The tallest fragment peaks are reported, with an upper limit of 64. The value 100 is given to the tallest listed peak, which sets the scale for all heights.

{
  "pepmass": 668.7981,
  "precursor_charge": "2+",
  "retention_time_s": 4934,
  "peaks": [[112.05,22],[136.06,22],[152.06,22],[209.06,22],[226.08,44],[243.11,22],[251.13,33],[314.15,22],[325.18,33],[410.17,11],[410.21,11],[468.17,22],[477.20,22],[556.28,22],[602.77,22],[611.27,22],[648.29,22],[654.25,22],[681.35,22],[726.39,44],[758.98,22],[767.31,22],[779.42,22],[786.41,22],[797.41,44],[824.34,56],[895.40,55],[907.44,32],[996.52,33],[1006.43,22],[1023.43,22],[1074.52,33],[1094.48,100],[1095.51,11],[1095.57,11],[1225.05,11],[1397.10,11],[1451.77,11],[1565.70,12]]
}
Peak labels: {"654.25": "y6", "824.34": "y8 +GL", "895.40": "y9 +A", "1023.43": "y10 +Q", "1094.48": "y11 +A", "243.11": "b2 +NQ", "314.15": "b3 +A", "556.28": "y6-H3PO4", "726.39": "y8-H3PO4", "797.41": "y9-H3PO4", "1006.43": "y10-NH3", "996.52": "y11-H3PO4", "602.77": "y12-H2O++", "226.08": "b2-NH3"}
Suggested sequence: NQAQAGLGEGS(ph)PK (0.90)
Modified residues: phosphorylation on S11
Chemical formula: C51H86N17O23P
Calculated monoisotopic mass: 1335.5820 Da
Mass error: -0.3 ppm
Bonds covered: 5 of 12
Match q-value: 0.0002
Measured neutral mass: 1335.582 Da
Order not shown by the fragments: N1-Q2, G6-L7, G8-K13

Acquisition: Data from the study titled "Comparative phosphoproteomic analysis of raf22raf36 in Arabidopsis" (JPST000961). The sample originates from Arabidopsis thaliana. Digest: trypsin. The instrument was TripleTOF 5600.